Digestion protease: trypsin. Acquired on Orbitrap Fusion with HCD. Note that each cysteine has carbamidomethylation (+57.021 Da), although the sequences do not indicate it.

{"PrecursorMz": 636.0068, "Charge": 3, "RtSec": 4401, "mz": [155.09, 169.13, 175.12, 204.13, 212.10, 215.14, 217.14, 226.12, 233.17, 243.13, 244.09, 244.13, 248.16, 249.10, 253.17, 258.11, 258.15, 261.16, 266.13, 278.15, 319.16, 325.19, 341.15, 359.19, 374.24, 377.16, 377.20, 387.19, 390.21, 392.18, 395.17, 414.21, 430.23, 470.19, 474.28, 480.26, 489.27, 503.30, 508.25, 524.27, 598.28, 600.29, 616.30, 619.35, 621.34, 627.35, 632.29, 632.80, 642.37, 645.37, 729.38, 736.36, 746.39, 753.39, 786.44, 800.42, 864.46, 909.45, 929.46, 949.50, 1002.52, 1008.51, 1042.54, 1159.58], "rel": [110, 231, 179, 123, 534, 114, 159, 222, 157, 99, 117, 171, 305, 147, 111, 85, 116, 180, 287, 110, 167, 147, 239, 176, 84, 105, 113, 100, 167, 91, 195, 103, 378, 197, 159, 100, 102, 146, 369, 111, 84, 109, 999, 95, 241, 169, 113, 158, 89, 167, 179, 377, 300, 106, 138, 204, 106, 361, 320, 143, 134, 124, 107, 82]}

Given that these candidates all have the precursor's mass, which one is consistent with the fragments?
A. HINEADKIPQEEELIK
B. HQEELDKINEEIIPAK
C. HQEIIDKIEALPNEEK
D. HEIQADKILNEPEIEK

Chosen: C (HQEIIDKIEALPNEEK).

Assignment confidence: probable
Explained peaks:
ion	m/z
y5	616.30
y6	729.38
y7	800.42
y8	929.46
y9	1042.54
b2	266.13
b3	395.17
b4	508.25
b5	621.34
b6	736.36
b7	864.46
b8^2+	489.27
y2-H2O	258.15
y3-H2O	387.19
y5-H2O	598.28
b2-NH3	249.10
b3-H2O	377.16
internal-LPN	325.19
internal-PNE	341.15
internal-PNEE	470.19